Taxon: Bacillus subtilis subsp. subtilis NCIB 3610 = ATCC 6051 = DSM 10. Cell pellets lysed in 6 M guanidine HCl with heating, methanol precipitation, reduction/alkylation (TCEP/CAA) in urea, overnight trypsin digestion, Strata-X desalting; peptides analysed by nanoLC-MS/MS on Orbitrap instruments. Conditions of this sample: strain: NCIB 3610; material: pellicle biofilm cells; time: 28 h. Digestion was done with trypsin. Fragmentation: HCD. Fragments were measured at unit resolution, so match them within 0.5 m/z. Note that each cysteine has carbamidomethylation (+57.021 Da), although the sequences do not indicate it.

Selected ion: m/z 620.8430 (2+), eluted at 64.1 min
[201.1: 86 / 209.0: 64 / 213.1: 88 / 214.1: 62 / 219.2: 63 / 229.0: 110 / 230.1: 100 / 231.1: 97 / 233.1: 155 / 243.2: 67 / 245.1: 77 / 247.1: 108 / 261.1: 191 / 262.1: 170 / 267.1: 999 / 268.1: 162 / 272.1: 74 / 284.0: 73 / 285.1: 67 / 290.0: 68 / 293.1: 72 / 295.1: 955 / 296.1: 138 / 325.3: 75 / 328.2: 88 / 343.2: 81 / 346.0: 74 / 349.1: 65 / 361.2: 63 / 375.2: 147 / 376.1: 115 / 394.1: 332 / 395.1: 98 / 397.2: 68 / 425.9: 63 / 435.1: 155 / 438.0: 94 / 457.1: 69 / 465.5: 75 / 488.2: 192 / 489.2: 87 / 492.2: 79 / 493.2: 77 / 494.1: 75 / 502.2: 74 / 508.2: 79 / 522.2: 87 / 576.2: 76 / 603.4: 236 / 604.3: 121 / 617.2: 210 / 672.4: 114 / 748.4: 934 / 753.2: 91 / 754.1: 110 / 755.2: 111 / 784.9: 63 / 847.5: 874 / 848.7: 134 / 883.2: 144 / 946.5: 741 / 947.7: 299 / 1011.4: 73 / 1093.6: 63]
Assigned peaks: 245.1 = y2-NH3, 267.1 = a2, 295.1 = b2, 375.2 = y3, 394.1 = b3, 395.1 = b3 iso1, 488.2 = y4, 617.2 = y5, 748.4 = y6, 753.2 = b6, 847.5 = y7, 946.5 = y8, 947.7 = y8 iso1, 1093.6 = y9
What it could be:
1) FFVVMELLSR: 99%
PTMs: none | Molecular formula: C59H93N13O14S | Mass error: +2.3 ppm | Share of listed intensity explained: 55% | Bond coverage: 7 of 9 | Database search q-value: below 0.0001 | From protein: Carbamoyl phosphate synthase arginine-specific large chain (carB, P18185) | Residues: 432-441 | Neutral mass: 1239.671 Da | Residues whose order the peaks leave open: L8-R10